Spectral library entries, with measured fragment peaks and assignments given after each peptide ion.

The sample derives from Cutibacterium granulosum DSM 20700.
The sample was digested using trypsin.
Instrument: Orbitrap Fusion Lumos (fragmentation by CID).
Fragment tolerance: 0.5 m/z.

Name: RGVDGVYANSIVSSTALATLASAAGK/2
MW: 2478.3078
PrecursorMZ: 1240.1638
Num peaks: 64
428.23 100 b4
433.33 18 y5
504.30 22 y6
617.34 20 y7
718.49 37 y8
719.46 13
748.39 20
782.52 12
789.51 28 y9
790.43 16
791.52 12
801.65 13 b8-NH3
818.46 16 b8
819.31 14
902.53 42 y10
903.76 16
907.91 20
930.01 17
930.68 15
932.59 15 b9
933.66 13
973.58 19 y11
1019.49 13 b10
1089.72 36
1090.56 26
1104.60 24 a11
1114.73 19 b11-H2O
1132.64 35 b11
1133.69 30 b11 iso1
1159.02 14
1204.77 21
1214.81 17 b12-NH3
1222.76 27
1231.78 48
1232.76 25
1248.74 26 y14
1249.71 22 y14 iso1
1319.62 17
1324.00 13
1348.95 27
1390.06 15
1390.93 20
1401.77 12
1406.90 14
1462.06 14
1463.76 12
1476.54 14
1507.06 16 b15
1548.11 18 y17
1577.89 30 b16
1579.01 18 b16 iso1
1579.83 12
1583.29 38
1691.06 22 b17
1691.97 31
1693.05 18
1762.04 41 b18
1763.04 59
1763.97 13
1863.09 14 b19
1864.06 14 b19 iso1
1896.52 12
1976.21 26 b20
1977.22 28 b20 iso1
Match confidence: 99%

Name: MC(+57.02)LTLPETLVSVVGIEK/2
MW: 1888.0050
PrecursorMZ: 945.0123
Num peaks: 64
274.13 2 b2-H2O
292.07 3 b2
357.15 7
375.11 3
379.32 4
380.22 4
395.24 2
397.21 7
405.20 3 b3
419.33 4
446.34 8 y4
470.35 2
488.23 7 b4-H2O
489.22 2
506.43 6
509.57 4
510.25 8
528.09 5
536.40 3
543.31 2
545.32 5 y5
546.14 3
550.23 2
591.34 9 a5
601.32 23 b5-H2O
602.26 9 b5-H2O iso1
619.30 23 b5
620.28 3 b5 iso1
644.44 4 y6
666.49 9
668.32 3
731.52 12 y7
749.38 6
794.28 2
798.39 3
799.63 5 y15++
830.50 5 y8
831.52 2 y8 iso1
832.55 3
847.03 3
879.47 3
927.93 3
928.56 4 b8-H2O
977.28 2
992.65 3
1042.59 3
1059.51 4 b9
1131.72 2
1140.52 3
1142.99 4
1158.50 4 b10
1173.71 5 y11
1270.81 100 y12
1271.82 96 y12 iso1
1272.94 15
1281.63 3
1383.90 10 y13
1384.85 7 y13 iso1
1484.91 8 y14
1485.94 3 y14 iso1
1529.96 2
1597.91 3 y15
1598.98 5
1600.02 4
Match confidence: 99%

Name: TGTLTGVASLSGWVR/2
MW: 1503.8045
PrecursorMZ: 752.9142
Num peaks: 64
428.22 20
456.20 30 b5-H2O
460.30 26 y3
461.29 19
478.16 23
503.39 23 a6
513.36 46 b6-H2O
517.26 43 y4
518.26 26
578.34 43
579.29 46
594.38 21
604.32 52 y5
605.23 29
612.37 67 b7-H2O
613.29 30 b7-H2O iso1
626.45 28
630.37 64 b7
639.25 19
648.29 20
660.10 28
674.51 27
677.65 25
683.47 39
684.36 22
696.01 25
698.32 17
701.38 19 b8
702.32 17
717.37 30 y6
719.37 26
744.32 75 prec-H2O++
745.05 84
765.86 42
803.66 20
804.59 40 y7
805.50 25 y7 iso1
806.53 48
810.59 58
820.43 20
822.38 21
854.54 20
864.64 19
875.59 92 y8
876.47 88
877.85 20
881.48 18
891.67 25
909.85 32
921.49 31
966.76 100
970.47 26 b11-H2O
975.60 18
988.58 21 b11
994.61 17
1022.78 26
1031.70 66 y10
1032.64 29 y10 iso1
1079.83 36
1132.64 33 y11
1133.69 29 y11 iso1
1146.58 29
1156.67 22
1332.92 25
Match confidence: 99%

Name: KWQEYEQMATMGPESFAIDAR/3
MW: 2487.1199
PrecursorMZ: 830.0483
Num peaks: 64
246.17 15 y2
361.24 20 y3
474.24 21 y4
494.41 7
503.37 40 y9++
531.91 9 y10++
545.30 34 y5
546.35 13 y5 iso1
598.28 11
639.37 7
648.19 15 y12++ or b10++
649.13 10
660.89 6
663.13 5
683.45 8 y13++
692.42 30 y6
693.27 11 y6 iso1
705.11 31 b11-H2O++
705.90 9
707.87 5
714.12 13 b11++
714.82 8
724.26 5
733.79 8
735.47 6 b5
736.64 9
742.67 27 b12++
743.47 9
779.40 17 y7
780.51 6 y7 iso1
818.43 7
855.63 6 b14++
864.43 13 b6
865.57 5 b6 iso1
890.15 7 b15-H2O++
899.19 15 b15++
900.06 9
963.74 10
969.57 7
972.69 17 b16++
982.75 5
993.36 6
1005.60 78 y9
1006.62 54 y9 iso1
1007.52 14
1008.61 10
1062.57 100 y10
1063.54 62 y10 iso1
1064.58 33
1065.41 8
1067.43 10
1123.20 8
1124.87 6
1149.52 5
1193.61 14 y11
1194.58 25 b9
1195.65 6 b9 iso1
1294.67 13 y12
1295.73 10 y12 iso1
1426.64 8 b11
1427.70 5 b11 iso1
1483.80 10 b12
1484.74 10 b12 iso1
1485.71 7
Match confidence: 99%